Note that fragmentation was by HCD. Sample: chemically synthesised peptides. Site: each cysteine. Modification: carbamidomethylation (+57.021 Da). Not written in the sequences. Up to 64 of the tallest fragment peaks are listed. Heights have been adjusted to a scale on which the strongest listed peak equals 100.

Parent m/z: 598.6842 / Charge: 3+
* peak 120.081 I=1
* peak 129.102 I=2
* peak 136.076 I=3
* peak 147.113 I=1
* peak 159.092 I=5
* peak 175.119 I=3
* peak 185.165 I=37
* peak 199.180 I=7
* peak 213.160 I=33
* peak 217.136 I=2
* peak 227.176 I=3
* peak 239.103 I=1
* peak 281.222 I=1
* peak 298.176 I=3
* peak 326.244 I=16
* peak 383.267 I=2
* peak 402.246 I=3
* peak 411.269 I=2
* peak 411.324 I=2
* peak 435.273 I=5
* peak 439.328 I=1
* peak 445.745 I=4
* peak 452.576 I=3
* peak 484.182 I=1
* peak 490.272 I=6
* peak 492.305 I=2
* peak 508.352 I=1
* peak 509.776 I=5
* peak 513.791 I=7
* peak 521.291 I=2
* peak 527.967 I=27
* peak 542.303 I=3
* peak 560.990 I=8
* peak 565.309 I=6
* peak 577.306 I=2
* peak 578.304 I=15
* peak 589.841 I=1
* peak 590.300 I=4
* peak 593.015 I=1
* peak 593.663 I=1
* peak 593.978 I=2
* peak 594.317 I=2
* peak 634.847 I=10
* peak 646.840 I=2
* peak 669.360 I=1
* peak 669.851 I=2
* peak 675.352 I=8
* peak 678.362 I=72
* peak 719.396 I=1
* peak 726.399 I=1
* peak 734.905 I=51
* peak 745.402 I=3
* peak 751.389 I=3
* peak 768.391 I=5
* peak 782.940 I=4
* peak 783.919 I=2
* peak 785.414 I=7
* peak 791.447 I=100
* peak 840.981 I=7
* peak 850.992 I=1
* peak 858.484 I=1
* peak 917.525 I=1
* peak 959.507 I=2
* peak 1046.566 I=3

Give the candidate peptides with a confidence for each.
{"LVLISLHQPRSDIFR": "99%"}

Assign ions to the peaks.
175.12 -> y1 | 435.27 -> y3 | 445.75 -> y7++ | 509.78 -> y8++ | 578.30 -> y9++ | 634.85 -> y10++ | 678.36 -> y11++ | 734.91 -> y12++ | 490.27 -> y12+++ | 791.45 -> y13++ | 527.97 -> y13+++ | 840.98 -> y14++ | 560.99 -> y14+++ | 213.16 -> b2 | 326.24 -> b3 | 439.33 -> b4 | 669.36 -> y11-H2O++ | 669.85 -> y11-NH3++ | 782.94 -> y13-NH3++ | 508.35 -> b5-H2O | 492.31 -> b9-H2O++ | 185.17 -> a2 | 199.18 -> internal LI-CO | 227.18 -> internal LI | 120.08 -> imm F